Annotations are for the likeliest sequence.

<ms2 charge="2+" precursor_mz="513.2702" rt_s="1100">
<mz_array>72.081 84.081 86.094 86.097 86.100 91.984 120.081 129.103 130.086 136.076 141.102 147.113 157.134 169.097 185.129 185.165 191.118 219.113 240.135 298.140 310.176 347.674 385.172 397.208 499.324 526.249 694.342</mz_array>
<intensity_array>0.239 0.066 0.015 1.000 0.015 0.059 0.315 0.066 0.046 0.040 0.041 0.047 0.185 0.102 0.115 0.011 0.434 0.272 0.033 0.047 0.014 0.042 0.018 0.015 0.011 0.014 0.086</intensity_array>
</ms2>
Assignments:
84.081,imm. K-NH3
86.097,imm. L/I
120.081,imm. F
129.103,y1-H2O
130.086,y1-NH3
136.076,imm. Y
141.102,PA-CO internal
147.113,y1
169.097,PA internal
191.118,a2
219.113,b2
298.140,PAE internal
310.176,y2
347.674,y6++
385.172,PAES internal
397.208,y3
526.249,y4
694.342,y6
Putative peptide: AFIPAESYK [very high, 99%]
Mods: none | Molecular formula: C49H72N10O14 | Calculated monoisotopic mass: 1024.5229 Da | Error: +2.8 ppm | From protein: Pyruvate dehydrogenase E1 component (aceE, A0A289G9Q7) | Species: Vibrio anguillarum | Measured neutral mass: 1024.526 Da

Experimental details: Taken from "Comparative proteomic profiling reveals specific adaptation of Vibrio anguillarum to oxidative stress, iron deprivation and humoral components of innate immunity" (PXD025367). Source organism: Vibrio anguillarum. Cleavage enzyme: trypsin. Which instrument and fragmentation? Q Exactive and HCD.